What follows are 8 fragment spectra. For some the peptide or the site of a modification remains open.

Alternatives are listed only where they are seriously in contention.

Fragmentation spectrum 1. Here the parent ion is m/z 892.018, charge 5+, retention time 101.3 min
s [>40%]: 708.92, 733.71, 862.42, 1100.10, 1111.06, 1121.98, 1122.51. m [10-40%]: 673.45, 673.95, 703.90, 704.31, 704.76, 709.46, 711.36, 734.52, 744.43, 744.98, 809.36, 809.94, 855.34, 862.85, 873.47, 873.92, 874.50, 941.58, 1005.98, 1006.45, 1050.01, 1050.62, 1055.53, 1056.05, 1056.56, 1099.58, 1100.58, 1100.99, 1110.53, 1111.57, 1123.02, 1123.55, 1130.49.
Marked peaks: b6 at 873.47, b19^2 at 1099.58
Peptide: [TMTpro]-LGLGIDEDEVAAEEPNAAVPDEIPPLEGDEDASRM[Oxidation]EEVD
Reliability: 60%
Precursor neutral mass: 4455.054 Da

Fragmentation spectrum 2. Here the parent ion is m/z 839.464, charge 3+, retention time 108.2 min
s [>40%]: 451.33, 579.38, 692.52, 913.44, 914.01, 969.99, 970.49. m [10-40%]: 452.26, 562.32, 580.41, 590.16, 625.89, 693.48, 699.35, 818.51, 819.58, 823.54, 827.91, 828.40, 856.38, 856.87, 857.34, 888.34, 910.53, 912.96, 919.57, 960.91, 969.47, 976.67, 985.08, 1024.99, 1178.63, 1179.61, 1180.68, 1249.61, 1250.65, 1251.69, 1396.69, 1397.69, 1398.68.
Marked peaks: y1 +K[TMTpro] at 451.33, y2 +Q at 579.38, y3 +L at 692.52, y6 +GGL at 919.57, y7 +G at 976.67, b7 at 1178.63, b8 +A at 1249.61, b9 +F at 1396.69, b9^2 at 699.35, b13^2 at 827.91, b14^2 +G at 856.87, b15^2 +L at 913.44, b16^2 +L at 969.99, y2-NH3 at 562.32, b17-H2O^2 or b17-NH3^2 at 1024.99, y1 isotope at 452.26, y2 isotope at 580.41, y3 isotope at 693.48
Peptide: [TMTpro]-MWSIENIAFGSGGGLLQK[TMTpro]
Reliability: 90%
Backbone bonds with an ion: 10 of 17
Source protein: Nicotinamide phosphoribosyltransferase (NAMPT, P43490)
Taxon: Homo sapiens
Precursor neutral mass: 2515.370 Da

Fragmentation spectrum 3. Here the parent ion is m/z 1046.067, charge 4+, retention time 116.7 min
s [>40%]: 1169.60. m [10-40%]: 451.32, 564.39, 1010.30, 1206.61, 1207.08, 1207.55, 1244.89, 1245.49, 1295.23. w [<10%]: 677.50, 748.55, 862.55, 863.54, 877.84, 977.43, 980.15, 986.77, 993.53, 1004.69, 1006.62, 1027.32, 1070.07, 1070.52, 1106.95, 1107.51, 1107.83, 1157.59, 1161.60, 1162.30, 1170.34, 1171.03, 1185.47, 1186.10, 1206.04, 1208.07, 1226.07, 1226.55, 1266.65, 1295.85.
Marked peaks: y1 +K[TMTpro] at 451.32, y2 +I at 564.39, y3 +L at 677.50, y4 +A at 748.55, y5 +N at 862.55, y22-H2O^3 or y22-NH3^3 at 1010.30
Peptide: [Acetyl]-ASVSELAC[Carbamidomethyl]IYSALILHDDEVTVTEDK[TMTpro]INALIK[TMTpro]
Reliability: 90%
Backbone bonds with an ion: 5 of 31
Source protein: Large ribosomal subunit protein P1 (RPLP1, P05386)
Taxon: Homo sapiens
Precursor neutral mass: 4180.239 Da

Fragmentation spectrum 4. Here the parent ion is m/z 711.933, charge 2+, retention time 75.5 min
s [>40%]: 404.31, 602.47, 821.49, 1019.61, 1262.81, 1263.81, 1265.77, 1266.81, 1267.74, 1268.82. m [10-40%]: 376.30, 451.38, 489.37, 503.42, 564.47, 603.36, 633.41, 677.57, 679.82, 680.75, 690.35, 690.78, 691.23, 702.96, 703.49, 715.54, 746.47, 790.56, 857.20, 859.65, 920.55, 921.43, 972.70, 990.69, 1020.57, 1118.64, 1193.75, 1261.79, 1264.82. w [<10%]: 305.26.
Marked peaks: y7 at 821.49, y8 +V at 920.55, y9 +V at 1019.61, b1 +[TMTpro]-V at 404.31, b2 +V at 503.42, b3 +V at 602.47, b4 +I at 715.54, y6-H2O at 690.35, a1 at 376.30, prec-H2O^2 at 702.96, b3 isotope at 603.36, y8 isotope at 921.43, y9 isotope at 1020.57
Peptide: [TMTpro]-VVVIPYVSSR
Reliability: 90%
Backbone bonds with an ion: 4 of 9
Source protein: Acetoacetyl-CoA synthetase (AACS, Q86V21)
Taxon: Homo sapiens
Precursor neutral mass: 1421.851 Da

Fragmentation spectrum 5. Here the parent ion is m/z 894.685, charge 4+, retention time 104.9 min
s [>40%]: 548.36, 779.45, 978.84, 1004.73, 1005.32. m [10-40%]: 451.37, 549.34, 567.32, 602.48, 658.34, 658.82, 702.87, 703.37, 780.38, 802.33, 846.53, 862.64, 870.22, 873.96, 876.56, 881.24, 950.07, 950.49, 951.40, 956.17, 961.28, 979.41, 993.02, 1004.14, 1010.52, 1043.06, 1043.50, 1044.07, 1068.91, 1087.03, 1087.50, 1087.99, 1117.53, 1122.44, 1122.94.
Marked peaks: y9 at 951.40, y17^2 at 978.84, y18^2 +E at 1043.06, y20^2 +AS at 1122.44, b5 at 779.45, b6 +P at 876.56, b5 isotope at 780.38
Peptide: [TMTpro]-AGFAQPSGLSLASEDPWSC[Carbamidomethyl]LFVADSESSTVR
Reliability: 60%
Precursor neutral mass: 3574.711 Da

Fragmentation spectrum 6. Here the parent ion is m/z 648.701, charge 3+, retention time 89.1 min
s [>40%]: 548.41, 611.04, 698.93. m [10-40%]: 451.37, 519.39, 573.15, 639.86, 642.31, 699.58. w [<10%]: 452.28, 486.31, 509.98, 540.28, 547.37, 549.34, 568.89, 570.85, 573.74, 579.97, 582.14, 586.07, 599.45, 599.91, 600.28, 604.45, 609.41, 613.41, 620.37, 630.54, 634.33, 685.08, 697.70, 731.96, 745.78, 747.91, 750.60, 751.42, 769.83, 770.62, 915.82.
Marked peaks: y1 +K[TMTpro] at 451.37, y2 +P at 548.41, b8^2 at 642.31, b9^2 +I at 698.93, y1 isotope at 452.28, y2 isotope at 549.34
Peptide: [TMTpro]-MELLGC[Carbamidomethyl]QFIPK[TMTpro]
Reliability: 90%
Backbone bonds with an ion: 3 of 10
Source protein: Discoidin, CUB and LCCL domain-containing protein 2 (DCBLD2, Q96PD2)
Taxon: Homo sapiens
Precursor neutral mass: 1943.081 Da

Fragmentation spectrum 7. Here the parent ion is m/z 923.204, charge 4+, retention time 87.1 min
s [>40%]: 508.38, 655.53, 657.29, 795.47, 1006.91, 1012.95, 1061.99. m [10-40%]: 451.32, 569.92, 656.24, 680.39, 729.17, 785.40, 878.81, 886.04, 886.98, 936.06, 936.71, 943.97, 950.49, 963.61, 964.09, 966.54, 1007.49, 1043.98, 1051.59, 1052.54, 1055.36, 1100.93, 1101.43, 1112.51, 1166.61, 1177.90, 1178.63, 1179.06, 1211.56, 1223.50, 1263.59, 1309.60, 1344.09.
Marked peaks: y1 +K[TMTpro] at 451.32, y2 +G at 508.38, y3 +F at 655.53, b14^2 at 878.81, b15^2 +M at 943.97
Peptide: [TMTpro]-ETFGVNNAVYGIDAMNPSSRDDFTEFGK[TMTpro]
Reliability: 60%
Precursor neutral mass: 3688.787 Da

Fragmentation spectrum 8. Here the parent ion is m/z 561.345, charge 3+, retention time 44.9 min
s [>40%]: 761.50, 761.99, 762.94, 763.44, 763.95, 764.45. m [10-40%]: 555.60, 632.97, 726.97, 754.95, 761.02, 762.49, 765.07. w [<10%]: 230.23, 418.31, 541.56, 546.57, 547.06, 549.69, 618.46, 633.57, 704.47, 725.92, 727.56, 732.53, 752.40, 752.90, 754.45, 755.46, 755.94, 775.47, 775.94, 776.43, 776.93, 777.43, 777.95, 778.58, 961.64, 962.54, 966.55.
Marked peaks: y8^2 at 632.97, b1 +[TMTpro]-L at 418.31, b3 +SI at 618.46, b4 +N at 732.53, b6 +TQ at 961.64, b8^2 +NK[TMTpro] at 754.95, prec-H2O^3 at 555.60, b6 isotope at 962.54
Peptide: [TMTpro]-LSINTQNK[TMTpro]R
Reliability: 90%
Backbone bonds with an ion: 5 of 8
Source protein: Complement C3 (C3, Q2UVX4)
Taxon: Bos taurus
Precursor neutral mass: 1681.013 Da

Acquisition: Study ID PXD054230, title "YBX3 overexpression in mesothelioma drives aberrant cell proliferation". The sample was prepared from Homo sapiens. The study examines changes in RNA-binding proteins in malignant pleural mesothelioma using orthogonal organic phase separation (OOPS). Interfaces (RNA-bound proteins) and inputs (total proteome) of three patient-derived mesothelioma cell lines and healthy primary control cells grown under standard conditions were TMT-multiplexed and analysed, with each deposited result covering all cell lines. The sample: material: cultured cells; mixed conditions: mesothelioma patient-derived cell lines 7T, 8T, 13T and healthy primary control cells. Digested with trypsin. Note that the data were acquired on Orbitrap Fusion Lumos with CID fragmentation. Fragments were measured at unit resolution, so match them within 0.5 m/z.